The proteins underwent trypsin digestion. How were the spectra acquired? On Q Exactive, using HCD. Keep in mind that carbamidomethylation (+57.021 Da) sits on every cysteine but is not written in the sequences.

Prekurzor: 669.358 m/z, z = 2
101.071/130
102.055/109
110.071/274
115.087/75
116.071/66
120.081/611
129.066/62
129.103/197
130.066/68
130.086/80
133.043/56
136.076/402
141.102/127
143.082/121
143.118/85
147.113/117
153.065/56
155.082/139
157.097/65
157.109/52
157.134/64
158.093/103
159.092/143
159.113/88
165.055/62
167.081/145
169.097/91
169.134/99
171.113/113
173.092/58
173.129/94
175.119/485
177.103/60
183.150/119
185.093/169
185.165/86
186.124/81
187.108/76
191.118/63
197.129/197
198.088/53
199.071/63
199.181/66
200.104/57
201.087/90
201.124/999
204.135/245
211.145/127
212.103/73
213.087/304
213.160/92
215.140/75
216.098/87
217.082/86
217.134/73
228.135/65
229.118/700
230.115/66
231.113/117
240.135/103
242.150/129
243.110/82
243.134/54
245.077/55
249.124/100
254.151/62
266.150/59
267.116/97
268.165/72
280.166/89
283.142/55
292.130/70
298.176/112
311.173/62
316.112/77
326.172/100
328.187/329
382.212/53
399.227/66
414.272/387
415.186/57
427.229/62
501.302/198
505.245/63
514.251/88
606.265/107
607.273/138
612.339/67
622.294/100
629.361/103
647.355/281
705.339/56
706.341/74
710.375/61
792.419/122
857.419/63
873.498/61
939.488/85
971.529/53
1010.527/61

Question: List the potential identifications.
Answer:
1) DLVAFYQSPLGK	99%

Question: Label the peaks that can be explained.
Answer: 147.113 (y1); 204.135 (y2); 414.272 (y4); 501.302 (y5); 629.361 (y6); 792.419 (y7); 939.488 (y8); 1010.527 (y9); 229.118 (b2); 328.187 (b3); 399.227 (b4); 129.103 (y1-H2O); 130.086 (y1-NH3); 186.124 (y2-H2O); 187.108 (y2-NH3); 612.339 (y6-NH3); 201.124 (a2); 268.165 (PLG internal); 280.166 (SPL-H2O internal); 298.176 (SPL internal); 101.071 (immonium Q); 120.081 (immonium F); 136.076 (immonium Y)

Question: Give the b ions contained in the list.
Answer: b2, b3 and b4.

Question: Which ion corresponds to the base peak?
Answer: The identity of the m/z 201.124 peak is a2: the first 2 residues (DL), charge 1+, minus CO.

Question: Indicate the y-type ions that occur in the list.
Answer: y1, y2, y4, y5, y6, y7, y8 and y9.

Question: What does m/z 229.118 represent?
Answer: The signal at m/z 229.118 is annotated b2: the first 2 residues (DL), charge 1+.